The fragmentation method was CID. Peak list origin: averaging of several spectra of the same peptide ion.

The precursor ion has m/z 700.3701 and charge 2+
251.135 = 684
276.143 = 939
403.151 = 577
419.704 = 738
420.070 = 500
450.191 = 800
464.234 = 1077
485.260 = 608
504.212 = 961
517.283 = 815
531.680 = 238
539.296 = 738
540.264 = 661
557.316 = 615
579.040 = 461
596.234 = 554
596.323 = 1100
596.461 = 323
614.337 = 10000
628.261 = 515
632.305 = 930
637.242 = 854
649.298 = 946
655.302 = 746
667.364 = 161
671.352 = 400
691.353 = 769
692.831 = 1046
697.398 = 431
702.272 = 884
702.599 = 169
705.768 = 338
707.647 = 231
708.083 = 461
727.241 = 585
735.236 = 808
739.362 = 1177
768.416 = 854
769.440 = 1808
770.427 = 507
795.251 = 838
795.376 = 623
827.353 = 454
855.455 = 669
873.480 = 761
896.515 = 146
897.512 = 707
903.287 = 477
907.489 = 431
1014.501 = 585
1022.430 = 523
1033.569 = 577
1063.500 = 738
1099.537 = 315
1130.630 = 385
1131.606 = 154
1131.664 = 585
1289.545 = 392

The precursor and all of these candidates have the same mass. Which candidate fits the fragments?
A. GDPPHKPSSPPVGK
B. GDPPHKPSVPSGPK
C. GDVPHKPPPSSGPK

B = GDPPHKPSVPSGPK. Totals of matched b and y ions: 9 for A, 11 for B and 2 for C.

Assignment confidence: 99%
Labelled peaks:
485.260 y5
504.212 b5
517.283 y10++
557.316 y11-NH3++
614.337 y12++
632.305 b6
671.352 y7
691.353 parent-H2O++
768.416 y8
896.515 y9
1033.569 y10
1099.537 b11
1130.630 y11